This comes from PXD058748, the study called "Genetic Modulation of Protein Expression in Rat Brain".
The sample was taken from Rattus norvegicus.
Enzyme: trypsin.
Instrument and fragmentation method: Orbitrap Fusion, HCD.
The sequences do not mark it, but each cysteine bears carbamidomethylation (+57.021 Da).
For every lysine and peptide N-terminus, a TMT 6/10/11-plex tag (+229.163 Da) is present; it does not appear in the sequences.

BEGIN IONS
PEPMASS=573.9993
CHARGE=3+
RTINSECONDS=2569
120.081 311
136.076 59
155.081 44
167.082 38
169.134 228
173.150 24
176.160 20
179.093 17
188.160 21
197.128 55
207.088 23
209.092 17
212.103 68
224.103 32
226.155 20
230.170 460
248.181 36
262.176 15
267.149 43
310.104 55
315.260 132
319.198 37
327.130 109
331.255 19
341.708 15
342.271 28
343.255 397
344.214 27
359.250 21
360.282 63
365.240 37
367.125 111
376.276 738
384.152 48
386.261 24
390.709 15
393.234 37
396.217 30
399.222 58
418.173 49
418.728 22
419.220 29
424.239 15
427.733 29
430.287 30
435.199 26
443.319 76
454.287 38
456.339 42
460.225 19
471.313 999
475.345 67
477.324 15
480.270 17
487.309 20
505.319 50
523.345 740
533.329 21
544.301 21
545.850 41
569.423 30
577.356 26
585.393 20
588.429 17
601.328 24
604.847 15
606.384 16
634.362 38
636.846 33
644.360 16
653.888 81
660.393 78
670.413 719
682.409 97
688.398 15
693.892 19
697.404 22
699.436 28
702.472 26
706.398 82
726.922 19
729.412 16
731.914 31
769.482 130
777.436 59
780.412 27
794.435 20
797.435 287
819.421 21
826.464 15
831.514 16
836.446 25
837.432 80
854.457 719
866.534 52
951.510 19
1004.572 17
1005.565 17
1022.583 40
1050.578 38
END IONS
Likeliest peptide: IQPNDGPVFFK
Confidence in the match: high
Modifications: only the fixed ones
Elemental formula: C76[13C]8H128N16[15N]2O20
Theoretical neutral mass: 1718.9761 Da
Error: -0.0 ppm
Residues whose order the peaks leave open: P3-N4
Assigned peaks:
120.081,Imm-F
155.081,internal GP
169.134,internal PV-CO
197.128,internal PV
212.103,internal PN
230.170,tag ion
262.176,y2(2+)
315.260,a1
327.130,internal PND
343.255,b1
359.250,y1-NH3
376.276,y1
384.152,internal PNDG
443.319,a2
454.287,b2-NH3
471.313,b2
523.345,y2
670.413,y3
682.409,b4
769.482,y4
780.412,b5-NH3
797.435,b5
826.464,a6
836.446,b6-H2O
837.432,b6-NH3
854.457,b6
866.534,y5
951.510,b7
1022.583,a8
1050.578,b8